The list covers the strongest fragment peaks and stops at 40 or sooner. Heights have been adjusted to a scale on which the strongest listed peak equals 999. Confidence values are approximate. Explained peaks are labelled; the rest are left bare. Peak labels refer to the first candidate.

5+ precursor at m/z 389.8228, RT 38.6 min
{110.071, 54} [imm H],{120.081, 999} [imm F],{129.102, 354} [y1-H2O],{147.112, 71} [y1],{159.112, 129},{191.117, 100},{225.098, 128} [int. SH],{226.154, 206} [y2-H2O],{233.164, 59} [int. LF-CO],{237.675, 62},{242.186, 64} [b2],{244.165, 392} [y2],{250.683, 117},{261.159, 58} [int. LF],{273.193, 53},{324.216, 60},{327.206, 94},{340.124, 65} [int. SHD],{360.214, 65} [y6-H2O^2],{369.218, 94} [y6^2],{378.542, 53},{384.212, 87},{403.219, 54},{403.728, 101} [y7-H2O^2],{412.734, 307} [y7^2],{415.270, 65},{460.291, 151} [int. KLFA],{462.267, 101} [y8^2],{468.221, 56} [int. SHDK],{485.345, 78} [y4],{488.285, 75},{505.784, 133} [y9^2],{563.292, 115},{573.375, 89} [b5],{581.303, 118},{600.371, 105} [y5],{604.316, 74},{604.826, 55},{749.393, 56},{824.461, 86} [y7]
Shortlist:
#1 LKLFAFGGTSVSHDKLPK, 0.99
Modified residues: none
Molecular formula: C91H145N23O24
Theoretical neutral mass: 1944.0833 Da
Precursor mass error: -2.9 ppm
Explained intensity: 74%
Bonds covered: 10 of 17
Protein: Ectoderm-neural cortex protein 1 (ENC1, O14682)
Taxon: Homo sapiens
Observed mass: 1944.078 Da

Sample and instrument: Taxonomy: Homo sapiens. The sample was digested using trypsin. Frag. method: HCD.